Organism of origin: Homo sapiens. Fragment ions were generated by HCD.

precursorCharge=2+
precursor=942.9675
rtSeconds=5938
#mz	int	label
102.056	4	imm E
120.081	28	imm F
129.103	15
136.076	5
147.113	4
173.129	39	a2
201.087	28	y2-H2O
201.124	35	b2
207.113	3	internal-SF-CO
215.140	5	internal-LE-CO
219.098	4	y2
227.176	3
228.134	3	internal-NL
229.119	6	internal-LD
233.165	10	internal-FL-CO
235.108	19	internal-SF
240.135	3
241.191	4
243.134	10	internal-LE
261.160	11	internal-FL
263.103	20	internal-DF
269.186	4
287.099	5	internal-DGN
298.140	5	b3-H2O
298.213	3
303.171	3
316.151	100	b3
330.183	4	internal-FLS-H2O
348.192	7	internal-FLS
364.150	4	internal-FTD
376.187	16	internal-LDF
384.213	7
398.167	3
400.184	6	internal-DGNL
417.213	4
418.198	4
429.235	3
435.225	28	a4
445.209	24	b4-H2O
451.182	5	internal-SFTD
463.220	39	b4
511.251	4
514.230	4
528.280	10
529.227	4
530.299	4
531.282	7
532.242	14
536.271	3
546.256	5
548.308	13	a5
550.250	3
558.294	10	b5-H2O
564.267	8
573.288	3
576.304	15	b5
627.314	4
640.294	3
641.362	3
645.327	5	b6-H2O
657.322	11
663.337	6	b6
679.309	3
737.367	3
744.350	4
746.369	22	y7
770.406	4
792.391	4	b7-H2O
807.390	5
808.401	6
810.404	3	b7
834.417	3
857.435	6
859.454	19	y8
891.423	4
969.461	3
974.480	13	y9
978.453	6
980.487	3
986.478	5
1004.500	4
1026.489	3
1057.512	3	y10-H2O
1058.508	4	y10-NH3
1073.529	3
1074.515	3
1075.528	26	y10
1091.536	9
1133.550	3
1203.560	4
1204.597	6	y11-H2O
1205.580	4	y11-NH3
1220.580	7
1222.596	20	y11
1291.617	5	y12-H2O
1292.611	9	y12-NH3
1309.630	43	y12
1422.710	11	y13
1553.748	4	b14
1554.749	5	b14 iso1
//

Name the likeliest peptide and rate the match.
SLDFLSFTDLKDGNLEA
Est. probability: 0.99
Could also be: n/a

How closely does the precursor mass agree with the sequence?
By calculation the m/z is 942.9649, which means an error of +2.7 ppm.

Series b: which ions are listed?
b2, b3, b4, b5, b6, b7 and b14.

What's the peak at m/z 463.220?
You are looking at b4 at m/z 463.220, which corresponds to the first 4 residues (SLDF), charge 1+.